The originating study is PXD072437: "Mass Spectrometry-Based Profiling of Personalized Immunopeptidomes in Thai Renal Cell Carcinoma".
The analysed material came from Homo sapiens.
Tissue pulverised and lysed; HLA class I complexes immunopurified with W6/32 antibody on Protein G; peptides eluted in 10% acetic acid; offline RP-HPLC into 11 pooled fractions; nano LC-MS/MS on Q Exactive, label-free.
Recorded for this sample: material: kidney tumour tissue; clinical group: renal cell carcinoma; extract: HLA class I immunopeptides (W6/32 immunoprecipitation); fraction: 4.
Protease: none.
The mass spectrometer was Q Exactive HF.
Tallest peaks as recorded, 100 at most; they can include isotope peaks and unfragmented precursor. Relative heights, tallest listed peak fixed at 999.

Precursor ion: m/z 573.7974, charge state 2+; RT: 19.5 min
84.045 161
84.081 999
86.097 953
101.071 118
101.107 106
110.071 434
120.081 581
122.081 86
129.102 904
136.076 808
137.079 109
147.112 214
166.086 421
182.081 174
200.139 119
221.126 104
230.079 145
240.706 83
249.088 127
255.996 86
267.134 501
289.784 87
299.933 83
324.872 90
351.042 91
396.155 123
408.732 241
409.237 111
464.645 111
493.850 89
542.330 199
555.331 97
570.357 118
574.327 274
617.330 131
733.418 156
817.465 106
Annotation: 166.086 y1, 267.134 y2, 200.139 b2, 570.357 b5, 733.418 b6, 396.155 y3-H2O, 101.107 a1, 249.088 internal-M[Oxidation]T, 84.045 imm. E-H2O, 84.081 imm. K-NH3, 86.097 imm. L/I, 120.081 imm. F, 136.076 imm. Y, 137.079 imm. Y isotope
Best match: KAKEIYM[Oxidation]TF - 0.99
Mods: oxidation on M7
Calculated mass: 1145.5791 Da
Precursor error: +1.0 ppm
Bonds covered: 5 of 8
Protein's organism: Homo sapiens
Precursor neutral mass: 1145.580 Da
Stretches of unproven order: K1-A2, K3-I5